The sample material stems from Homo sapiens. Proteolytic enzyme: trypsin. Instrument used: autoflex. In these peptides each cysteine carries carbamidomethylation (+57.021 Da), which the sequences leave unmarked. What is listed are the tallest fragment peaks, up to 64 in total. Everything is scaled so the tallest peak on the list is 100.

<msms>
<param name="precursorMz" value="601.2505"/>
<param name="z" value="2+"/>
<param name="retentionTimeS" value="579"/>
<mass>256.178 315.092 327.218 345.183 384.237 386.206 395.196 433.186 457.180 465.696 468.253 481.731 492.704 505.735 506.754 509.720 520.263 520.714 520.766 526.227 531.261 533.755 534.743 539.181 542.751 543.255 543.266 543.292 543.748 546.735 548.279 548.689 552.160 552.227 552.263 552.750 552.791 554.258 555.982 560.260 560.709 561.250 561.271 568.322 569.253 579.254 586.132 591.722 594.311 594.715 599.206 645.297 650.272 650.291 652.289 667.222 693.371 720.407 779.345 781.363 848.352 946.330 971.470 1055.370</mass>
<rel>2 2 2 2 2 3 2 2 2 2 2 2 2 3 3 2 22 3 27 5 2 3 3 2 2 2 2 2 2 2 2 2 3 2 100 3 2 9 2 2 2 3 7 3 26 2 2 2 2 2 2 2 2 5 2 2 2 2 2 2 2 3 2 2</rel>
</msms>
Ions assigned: precursor-H3PO4++ = 552.263, precursor-CH4SO++ = 569.253, y6 = 650.291, y5-H2O = 561.250, y8 = 946.330, b4 = 552.227, y5 = 579.254, y8-H3PO4 = 848.352, b2 = 256.178, y7 = 779.345, y4-NH3 = 433.186
Candidate peptides:
  RVS[Phospho]EAEM[Oxidation]AGR - 90%
Modifications: phosphorylation on S3 and oxidation on M7 | Precursor error: -7.8 ppm | Share of listed intensity explained: 47% | Bonds covered: 4 of 9 | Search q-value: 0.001 | Source protein: Fibulin-2 (FBLN2, P98095) | Observed mass: 1200.486 Da